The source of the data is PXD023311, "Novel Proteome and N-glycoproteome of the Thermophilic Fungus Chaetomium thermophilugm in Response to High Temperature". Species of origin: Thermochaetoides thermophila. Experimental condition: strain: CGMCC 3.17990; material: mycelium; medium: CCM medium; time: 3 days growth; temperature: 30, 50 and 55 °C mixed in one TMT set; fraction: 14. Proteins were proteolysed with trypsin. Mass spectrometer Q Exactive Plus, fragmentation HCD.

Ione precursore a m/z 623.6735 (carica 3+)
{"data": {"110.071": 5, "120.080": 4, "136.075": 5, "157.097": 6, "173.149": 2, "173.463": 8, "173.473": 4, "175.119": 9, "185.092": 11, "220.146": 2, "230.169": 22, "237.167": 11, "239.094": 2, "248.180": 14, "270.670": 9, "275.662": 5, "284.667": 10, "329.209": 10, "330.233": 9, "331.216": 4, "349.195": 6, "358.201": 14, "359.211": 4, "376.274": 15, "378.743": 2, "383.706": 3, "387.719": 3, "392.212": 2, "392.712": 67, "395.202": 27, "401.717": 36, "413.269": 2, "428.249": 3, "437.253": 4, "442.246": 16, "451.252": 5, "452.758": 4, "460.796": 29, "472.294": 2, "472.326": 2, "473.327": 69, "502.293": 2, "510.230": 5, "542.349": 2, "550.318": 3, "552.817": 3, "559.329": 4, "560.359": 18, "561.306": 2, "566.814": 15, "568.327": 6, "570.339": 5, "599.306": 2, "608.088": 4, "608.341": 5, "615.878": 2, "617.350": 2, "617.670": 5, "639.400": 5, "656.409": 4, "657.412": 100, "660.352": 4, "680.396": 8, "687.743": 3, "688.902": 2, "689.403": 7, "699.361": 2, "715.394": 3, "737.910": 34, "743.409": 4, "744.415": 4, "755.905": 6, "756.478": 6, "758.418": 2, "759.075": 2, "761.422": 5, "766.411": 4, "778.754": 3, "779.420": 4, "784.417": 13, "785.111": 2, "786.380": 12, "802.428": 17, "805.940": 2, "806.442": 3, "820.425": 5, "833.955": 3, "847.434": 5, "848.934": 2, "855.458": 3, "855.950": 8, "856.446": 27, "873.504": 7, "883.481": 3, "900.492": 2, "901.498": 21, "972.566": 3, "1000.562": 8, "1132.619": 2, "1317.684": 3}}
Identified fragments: 175.119 (y1 +R) | 395.202 (y3 +GY) | 510.230 (y4 +N[+0.9840]) | 599.306 (y8(2+)) | 699.361 (y10(2+) +SI) | 755.905 (y11(2+) +L) | 359.211 (b1 +[+229.1629]-E) | 472.294 (b2 +L) | 559.329 (b3 +S) | 615.878 (b7(2+)) | 680.396 (b8(2+) +E) | 737.910 (b9(2+) +N[+0.9840]) | 766.411 (b10(2+) +G) | 331.216 (a1) | 617.670 (precursor-H2O(3+)) | 136.075 (imm Y) | 230.169 (whole tag)
Best match: [+229.1629]-ELSISNK[+229.1629]EN[+0.9840]GYR (prob. 99%)
Mass error: -3.1 ppm
Explained intensity: 16%
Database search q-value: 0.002
Source protein: Glutamine synthetase (CTHT_0010780, G0S0P7)
Position in protein: 66-77
Species: Chaetomium thermophilum
Precursor neutral mass: 1867.999 Da
Order not shown by the fragments: S5-K7